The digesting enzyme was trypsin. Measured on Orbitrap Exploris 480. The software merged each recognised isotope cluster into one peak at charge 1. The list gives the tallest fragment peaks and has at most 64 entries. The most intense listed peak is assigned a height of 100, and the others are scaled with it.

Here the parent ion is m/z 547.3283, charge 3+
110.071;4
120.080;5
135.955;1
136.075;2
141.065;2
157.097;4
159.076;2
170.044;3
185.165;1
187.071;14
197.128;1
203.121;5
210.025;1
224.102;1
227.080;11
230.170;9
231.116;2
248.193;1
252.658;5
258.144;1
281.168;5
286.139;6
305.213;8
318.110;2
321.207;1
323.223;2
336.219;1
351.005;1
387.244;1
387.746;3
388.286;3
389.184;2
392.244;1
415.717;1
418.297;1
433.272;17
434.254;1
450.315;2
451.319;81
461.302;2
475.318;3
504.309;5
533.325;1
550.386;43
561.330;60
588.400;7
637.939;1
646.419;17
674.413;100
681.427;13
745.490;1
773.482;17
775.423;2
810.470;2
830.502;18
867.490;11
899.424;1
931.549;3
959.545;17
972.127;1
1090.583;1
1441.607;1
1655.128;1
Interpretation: (tmtpro)-QAGLVGEMVK(tmtpro) (99%)
Molecular formula: C60[13C]14H128N14[15N]4O20S; Error: +0.4 ppm; Explained intensity: 82%; Bond coverage: 9 of 9; Observed mass: 1638.963 Da; Order not fixed by the main ion series: none
Fragment ions:
110.071;4 "unassigned"
120.080;5 "unassigned"
135.955;1 "unassigned"
136.075;2 "unassigned"
141.065;2 "unassigned"
157.097;4 "int VG"
159.076;2 "int GE-CO"
170.044;3 "unassigned"
185.165;1 "unassigned"
187.071;14 "int GE"
197.128;1 "unassigned"
203.121;5 "int MV-CO"
210.025;1 "unassigned"
224.102;1 "unassigned"
227.080;11 "unassigned"
230.170;9 "unassigned"
231.116;2 "int MV"
248.193;1 "unassigned"
252.658;5 "unassigned"
258.144;1 "unassigned"
281.168;5 "unassigned"
286.139;6 "int VGE"
305.213;8 "cleaved tag"
318.110;2 "int GEM"
321.207;1 "unassigned"
323.223;2 "unassigned"
336.219;1 "unassigned"
351.005;1 "unassigned"
387.244;1 "unassigned"
387.746;3 "unassigned"
388.286;3 "unassigned"
389.184;2 "unassigned"
392.244;1 "unassigned"
415.717;1 "unassigned"
418.297;1 "unassigned"
433.272;17 "b1"
434.254;1 "unassigned"
450.315;2 "unassigned"
451.319;81 "y1"
461.302;2 "unassigned"
475.318;3 "unassigned"
504.309;5 "b2"
533.325;1 "unassigned"
550.386;43 "y2"
561.330;60 "b3"
588.400;7 "unassigned"
637.939;1 "unassigned"
646.419;17 "a4"
674.413;100 "b4"
681.427;13 "y3"
745.490;1 "a5"
773.482;17 "b5"
775.423;2 "unassigned"
810.470;2 "y4"
830.502;18 "b6"
867.490;11 "y5"
899.424;1 "unassigned"
931.549;3 "a7"
959.545;17 "b7"
972.127;1 "unassigned"
1090.583;1 "b8"
1441.607;1 "unassigned"
1655.128;1 "unassigned"